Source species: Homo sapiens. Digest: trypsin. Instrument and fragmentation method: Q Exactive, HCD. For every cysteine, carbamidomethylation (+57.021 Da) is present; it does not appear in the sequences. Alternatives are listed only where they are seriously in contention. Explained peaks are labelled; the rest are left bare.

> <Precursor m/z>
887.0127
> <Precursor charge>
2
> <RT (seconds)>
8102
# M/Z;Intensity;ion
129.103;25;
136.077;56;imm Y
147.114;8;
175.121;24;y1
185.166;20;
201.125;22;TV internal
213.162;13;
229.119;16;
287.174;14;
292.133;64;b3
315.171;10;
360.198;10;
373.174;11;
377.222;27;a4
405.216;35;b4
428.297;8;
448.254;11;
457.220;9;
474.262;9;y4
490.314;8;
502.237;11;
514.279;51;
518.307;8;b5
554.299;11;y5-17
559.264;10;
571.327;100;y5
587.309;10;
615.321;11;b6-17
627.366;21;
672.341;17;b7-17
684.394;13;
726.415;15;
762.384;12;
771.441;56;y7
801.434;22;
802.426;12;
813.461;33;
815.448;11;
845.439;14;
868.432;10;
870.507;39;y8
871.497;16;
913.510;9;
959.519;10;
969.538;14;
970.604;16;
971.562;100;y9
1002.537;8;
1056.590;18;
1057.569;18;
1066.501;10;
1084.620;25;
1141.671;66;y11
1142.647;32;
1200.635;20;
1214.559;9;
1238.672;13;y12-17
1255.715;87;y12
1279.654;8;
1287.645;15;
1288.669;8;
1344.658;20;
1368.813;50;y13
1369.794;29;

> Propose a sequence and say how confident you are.
AGYILNGLTVSIPGLER, 0.99

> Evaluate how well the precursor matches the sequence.
We calculate m/z 886.9989, so the error is +15.6 ppm.

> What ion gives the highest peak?
The m/z 571.327 peak is y5, meaning the last 5 residues (PGLER), charge 1+.

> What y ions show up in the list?
y1, y4, y5, y7, y8, y9, y11, y12 and y13.

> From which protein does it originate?
Coatomer subunit gamma-1 (COPG1, Q9Y678), residues 544 to 560.